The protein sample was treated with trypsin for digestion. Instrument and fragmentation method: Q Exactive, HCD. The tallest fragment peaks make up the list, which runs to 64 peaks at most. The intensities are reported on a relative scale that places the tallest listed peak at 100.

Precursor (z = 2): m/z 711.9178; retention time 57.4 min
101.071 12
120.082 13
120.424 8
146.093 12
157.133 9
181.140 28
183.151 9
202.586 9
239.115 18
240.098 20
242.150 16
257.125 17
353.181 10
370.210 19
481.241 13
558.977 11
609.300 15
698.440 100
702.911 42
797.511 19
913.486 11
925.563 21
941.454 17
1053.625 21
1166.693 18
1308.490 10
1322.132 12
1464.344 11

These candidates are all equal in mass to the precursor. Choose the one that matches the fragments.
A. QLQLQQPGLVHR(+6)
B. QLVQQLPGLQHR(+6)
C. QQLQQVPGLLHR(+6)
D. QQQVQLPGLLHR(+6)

C
How many b and y ions match? 4 for A, 2 for B, 8 for C and 4 for D.

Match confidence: secure, 99%
Peak annotations:
mz,ion
101.07,a1
181.14,y1
239.12,b2-18
240.10,b2-17
242.15,internal-QL
257.13,b2
353.18,b3-17
370.21,b3
481.24,b4-17
609.30,b5-17
698.44,y6
702.91,precursor-18^2
797.51,y7
925.56,y8
1053.63,y9
1166.69,y10